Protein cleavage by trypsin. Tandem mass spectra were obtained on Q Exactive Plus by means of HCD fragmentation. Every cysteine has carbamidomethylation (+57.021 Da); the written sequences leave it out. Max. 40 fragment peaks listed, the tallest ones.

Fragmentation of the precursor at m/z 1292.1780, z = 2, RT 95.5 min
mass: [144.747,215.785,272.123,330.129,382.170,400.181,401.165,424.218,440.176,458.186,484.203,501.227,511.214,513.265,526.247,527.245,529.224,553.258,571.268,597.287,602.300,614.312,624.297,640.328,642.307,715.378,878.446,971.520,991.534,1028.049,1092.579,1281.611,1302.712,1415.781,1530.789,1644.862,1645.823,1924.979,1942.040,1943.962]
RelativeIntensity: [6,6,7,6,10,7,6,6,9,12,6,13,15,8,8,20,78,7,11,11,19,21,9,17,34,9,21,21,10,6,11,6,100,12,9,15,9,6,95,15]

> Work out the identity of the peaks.
602.300	y5
715.378	y6 +I
878.446	y7 +Y
991.534	y8 +L
1092.579	y9 +T
1302.712	y11 +PL
1415.781	y12 +I
1644.862	y14 +ND
1942.040	y17 +PSL
971.520	y17 2+
1028.049	y18 2+ +I
272.123	b3 +AAE
401.165	b4 +E
458.186	b5 +G
529.224	b6 +A
642.307	b7 +I
1281.611	b13
1924.979	y17-NH3
440.176	b5-H2O
511.214	b6-H2O
624.297	b7-H2O
501.227	a6
614.312	a7
330.129	int(AEE)
527.245	int(PSLND)
640.328	int(PSLNDI)

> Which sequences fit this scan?
AAEEGAIPSLNDIPLTLYINQQGR
Est. probability: 99%

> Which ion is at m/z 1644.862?
The ion at m/z 1644.862 is y14, corresponding to the last 14 residues (NDIPLTLYINQQGR), charge 1+.

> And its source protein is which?
GIY-YIG domain-containing protein (AXG93_4295s1590, A0A176WC33), residues 81 to 104.

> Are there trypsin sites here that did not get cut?
No, none.

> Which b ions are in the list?
b3, b4, b5, b6, b7 and b13.